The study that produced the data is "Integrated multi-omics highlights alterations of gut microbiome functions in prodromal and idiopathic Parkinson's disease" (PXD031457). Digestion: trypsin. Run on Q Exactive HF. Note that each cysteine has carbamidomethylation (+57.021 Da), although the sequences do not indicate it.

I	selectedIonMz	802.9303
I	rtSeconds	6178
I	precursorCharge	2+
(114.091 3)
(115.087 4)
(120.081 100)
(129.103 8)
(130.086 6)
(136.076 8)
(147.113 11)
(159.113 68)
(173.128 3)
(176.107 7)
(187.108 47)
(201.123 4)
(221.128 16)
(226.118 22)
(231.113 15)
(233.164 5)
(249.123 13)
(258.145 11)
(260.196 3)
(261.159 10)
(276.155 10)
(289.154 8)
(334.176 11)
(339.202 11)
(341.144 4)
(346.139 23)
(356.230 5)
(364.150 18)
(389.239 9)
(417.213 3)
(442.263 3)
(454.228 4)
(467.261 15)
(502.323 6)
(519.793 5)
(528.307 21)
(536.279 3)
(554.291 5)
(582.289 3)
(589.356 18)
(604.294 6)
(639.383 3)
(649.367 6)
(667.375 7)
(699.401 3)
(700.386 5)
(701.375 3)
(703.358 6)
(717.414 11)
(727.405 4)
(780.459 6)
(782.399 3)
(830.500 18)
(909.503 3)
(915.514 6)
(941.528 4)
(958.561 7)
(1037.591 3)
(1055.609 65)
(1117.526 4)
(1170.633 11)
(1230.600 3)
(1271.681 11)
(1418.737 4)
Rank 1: SVFTDPQLQSIIEK, low, 50%; or SVFTDPQLQSLIEK, low, 50%
The I/L forms fit the peaks equally well.
Precursor neutral mass: 1603.846 Da
Ions assigned for the first candidate:
imm. F 120.081
y1-H2O 129.103
y1-NH3 130.086
y1 147.113
a2 159.113
SI-CO internal 173.128
b2 187.108
SI internal 201.123
FT-CO internal 221.128
PQ internal 226.118
FT-H2O internal 231.113
FT internal 249.123
y2-H2O 258.145
y2 276.155
b3 334.176
PQL internal 339.202
DPQ internal 341.144
FTD-H2O internal 346.139
FTD internal 364.150
y3 389.239
b4-H2O 417.213
LQSI internal 442.263
DPQL internal 454.228
PQLQ internal 467.261
y4 502.323
y9-NH3²⁺ 519.793
y9²⁺ 528.307
PQLQS internal 554.291
y5 589.356
PQLQSI internal 667.375
y6-H2O 699.401
y6-NH3 700.386
y6 717.414
y7 830.500
y8-NH3 941.528
y8 958.561
y9-H2O 1037.591
y9 1055.609
y10 1170.633
y11 1271.681